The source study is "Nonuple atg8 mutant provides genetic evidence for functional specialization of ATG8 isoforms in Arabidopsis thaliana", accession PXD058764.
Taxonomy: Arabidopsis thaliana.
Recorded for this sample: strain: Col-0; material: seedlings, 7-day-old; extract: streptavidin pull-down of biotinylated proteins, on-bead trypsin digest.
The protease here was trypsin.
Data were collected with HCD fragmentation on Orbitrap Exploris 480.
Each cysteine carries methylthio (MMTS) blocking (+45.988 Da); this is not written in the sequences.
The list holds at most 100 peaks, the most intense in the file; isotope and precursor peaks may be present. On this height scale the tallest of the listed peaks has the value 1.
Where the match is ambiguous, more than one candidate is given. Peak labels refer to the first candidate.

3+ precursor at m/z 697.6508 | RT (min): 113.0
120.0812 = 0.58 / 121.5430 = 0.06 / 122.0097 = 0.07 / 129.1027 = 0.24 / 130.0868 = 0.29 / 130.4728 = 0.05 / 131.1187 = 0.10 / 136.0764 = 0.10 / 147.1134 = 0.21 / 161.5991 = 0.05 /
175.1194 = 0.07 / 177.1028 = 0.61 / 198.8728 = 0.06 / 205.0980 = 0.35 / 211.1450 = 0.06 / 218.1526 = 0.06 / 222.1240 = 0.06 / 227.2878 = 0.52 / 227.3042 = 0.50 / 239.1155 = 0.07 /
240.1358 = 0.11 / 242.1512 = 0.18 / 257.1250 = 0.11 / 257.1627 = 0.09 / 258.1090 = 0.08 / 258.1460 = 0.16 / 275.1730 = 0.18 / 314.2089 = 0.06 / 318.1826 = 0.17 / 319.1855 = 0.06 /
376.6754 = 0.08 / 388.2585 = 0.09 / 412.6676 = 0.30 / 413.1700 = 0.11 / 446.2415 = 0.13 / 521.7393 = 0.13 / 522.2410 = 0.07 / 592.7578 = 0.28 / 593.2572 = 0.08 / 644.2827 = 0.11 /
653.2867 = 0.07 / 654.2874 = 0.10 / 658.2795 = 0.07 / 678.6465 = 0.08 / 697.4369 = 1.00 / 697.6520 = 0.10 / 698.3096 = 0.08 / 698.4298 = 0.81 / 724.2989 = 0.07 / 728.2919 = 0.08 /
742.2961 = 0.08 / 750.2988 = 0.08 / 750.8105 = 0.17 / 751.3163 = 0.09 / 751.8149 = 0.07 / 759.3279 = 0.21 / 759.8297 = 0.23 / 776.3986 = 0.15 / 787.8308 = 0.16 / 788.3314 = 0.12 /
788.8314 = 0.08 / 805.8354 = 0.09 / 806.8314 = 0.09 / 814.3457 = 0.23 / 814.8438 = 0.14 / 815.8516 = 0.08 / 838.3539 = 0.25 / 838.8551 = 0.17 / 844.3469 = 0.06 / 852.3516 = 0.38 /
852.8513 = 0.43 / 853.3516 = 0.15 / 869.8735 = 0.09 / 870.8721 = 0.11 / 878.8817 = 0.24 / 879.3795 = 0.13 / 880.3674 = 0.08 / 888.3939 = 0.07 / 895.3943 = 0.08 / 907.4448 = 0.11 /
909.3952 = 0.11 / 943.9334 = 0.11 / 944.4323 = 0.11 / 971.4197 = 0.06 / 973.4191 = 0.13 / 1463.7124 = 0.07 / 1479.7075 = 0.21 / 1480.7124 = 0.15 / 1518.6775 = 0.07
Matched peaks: 147.11: y1, 275.17: y2, 388.26: y3, 776.40: y6, 907.44: y7, 759.33: y12++, 943.93: y15++, 678.65: y16+++, 205.10: b2, 318.18: b3, 446.24: b4, 129.10: y1-H2O, 130.09: y1-NH3, 257.16: y2-H2O, 258.15: y2-NH3, 750.81: y12-NH3++, 878.88: y14-NH3++, 177.10: a2, 697.65: prec+++, 120.08: imm. F, 319.19: b3 isotope, 751.32: y12-NH3++ isotope, 751.81: y12-NH3++ 2nd isotope, 759.83: y12++ isotope, 879.38: y14-NH3++ isotope, 944.43: y15++ isotope
Best match: GFLQQPDFVNMMQEIQK + a potassium ion in place of a proton (+37.956 Da) (site open)
Assignment confidence: 90%